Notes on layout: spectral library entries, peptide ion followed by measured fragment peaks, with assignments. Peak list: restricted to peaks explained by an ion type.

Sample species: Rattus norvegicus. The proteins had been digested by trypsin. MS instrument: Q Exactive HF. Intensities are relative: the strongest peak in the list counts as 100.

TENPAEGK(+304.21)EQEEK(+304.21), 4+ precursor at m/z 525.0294
203.103 27 a2
213.087 8 b2-18
231.098 27 b2
240.098 11 internal-AEG-18
258.109 5 internal-AEG
298.140 9 internal-PAE
305.215 37 intact tag
345.141 16 b3
442.194 8 b4
451.320 100 y1
513.231 8 b5
562.352 10 y2-18
580.363 37 y2
601.363 9 internal-EGK(+304.21)-18
619.374 19 internal-EGK(+304.21)
690.411 5 internal-K(+304.21)EQ
691.395 8 y3-18
709.406 24 y3
748.417 8 internal-EGK(+304.21)E
787.464 16 internal-PAEGK(+304.21)
820.439 6 y4-17
916.507 7 internal-PAEGK(+304.21)E
Chance of being right: 99%

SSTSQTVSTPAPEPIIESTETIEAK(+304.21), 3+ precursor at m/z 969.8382
183.149 10 internal-PI-28
211.144 10 internal-PI
227.103 12 internal-PE
243.134 5 internal-IE
258.109 6 b3-18
299.135 6 internal-TSQ-18
305.215 8 intact tag
317.145 5 internal-TSQ
324.157 10 internal-PEP
324.229 8 internal-PII
345.141 4 b4-18
395.193 14 internal-PAPE
437.240 12 internal-PEPI
451.320 68 y1
453.271 12 internal-EPII
522.357 66 y2
550.324 8 internal-PEPII
574.248 9 b6-18
592.257 8 b6
605.330 11 internal-PAPEPI
633.390 12 y3-18
651.400 100 y3
673.315 16 b7-18
679.366 11 internal-PEPIIE
691.326 9 b7
760.348 4 b8-18
764.483 33 y4
861.393 8 b9-18
865.531 35 y5
994.575 15 y6
1029.483 4 b11-18
1095.624 9 y7
1182.656 14 y8
1273.589 5 b13
1311.698 14 y9
1424.783 7 y10
1616.904 5 y12-18
1634.919 7 y12
1861.015 7 y14
2029.107 6 y16
Chance of being right: 99%

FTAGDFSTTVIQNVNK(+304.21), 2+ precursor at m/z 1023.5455
120.081 32 imm F
221.129 11 a2
231.113 11 b2-18
235.108 5 internal-FS
244.093 10 internal-AGD
249.124 13 b2
302.150 9 b3-18
305.215 15 intact tag
345.140 16 internal-TAGD
391.162 6 internal-AGDF
451.320 47 y1
474.198 18 b5-18
492.209 22 b5
548.337 6 y2-17
565.363 93 y2
611.282 6 a6
621.267 9 b6-18
639.278 7 b6
664.432 44 y3
708.298 7 b7-18
761.448 9 y4-17
778.475 77 y4
889.507 39 y5-17
906.533 80 y5
910.393 9 b9-18
1002.593 13 y6-17
1009.462 7 b10-18
1019.617 100 y6
1101.664 7 y7-17
1118.686 31 y7
1202.711 6 y8-17
1219.734 27 y8
1303.760 5 y9-17
1320.782 18 y9
1390.791 6 y10-17
1407.815 17 y10
Chance of being right: 99%